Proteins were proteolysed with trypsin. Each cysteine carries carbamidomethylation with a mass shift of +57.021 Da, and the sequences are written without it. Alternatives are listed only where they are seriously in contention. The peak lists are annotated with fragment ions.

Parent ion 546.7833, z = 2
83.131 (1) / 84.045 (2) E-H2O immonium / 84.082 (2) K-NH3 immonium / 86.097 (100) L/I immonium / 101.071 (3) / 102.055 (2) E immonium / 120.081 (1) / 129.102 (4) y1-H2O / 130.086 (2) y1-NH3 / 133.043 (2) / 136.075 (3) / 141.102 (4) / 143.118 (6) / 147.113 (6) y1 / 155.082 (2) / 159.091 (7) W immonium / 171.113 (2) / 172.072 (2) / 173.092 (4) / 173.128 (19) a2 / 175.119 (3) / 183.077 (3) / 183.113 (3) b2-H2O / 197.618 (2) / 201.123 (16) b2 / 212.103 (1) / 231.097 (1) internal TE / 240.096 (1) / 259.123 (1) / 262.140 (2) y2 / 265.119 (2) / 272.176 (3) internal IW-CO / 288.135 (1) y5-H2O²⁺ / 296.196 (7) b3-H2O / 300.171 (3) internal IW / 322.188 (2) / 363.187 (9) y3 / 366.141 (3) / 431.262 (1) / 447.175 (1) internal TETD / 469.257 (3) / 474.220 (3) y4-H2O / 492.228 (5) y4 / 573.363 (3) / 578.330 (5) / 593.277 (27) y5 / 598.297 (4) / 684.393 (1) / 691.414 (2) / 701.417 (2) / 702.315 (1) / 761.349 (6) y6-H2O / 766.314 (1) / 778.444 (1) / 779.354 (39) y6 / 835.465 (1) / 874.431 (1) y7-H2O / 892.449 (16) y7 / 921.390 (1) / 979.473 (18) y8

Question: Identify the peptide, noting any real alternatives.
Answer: ISIWTETDK
Probability: 99%

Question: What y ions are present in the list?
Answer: y1, y2, y3, y4, y5, y6, y7 and y8.

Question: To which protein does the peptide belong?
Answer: J domain-containing protein (SMACR_07415, A0A8S8ZLT3), residues 283 to 291.

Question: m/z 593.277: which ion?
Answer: Assignment for m/z 593.277: y5, i.e. the last 5 residues (TETDK), charge 1+.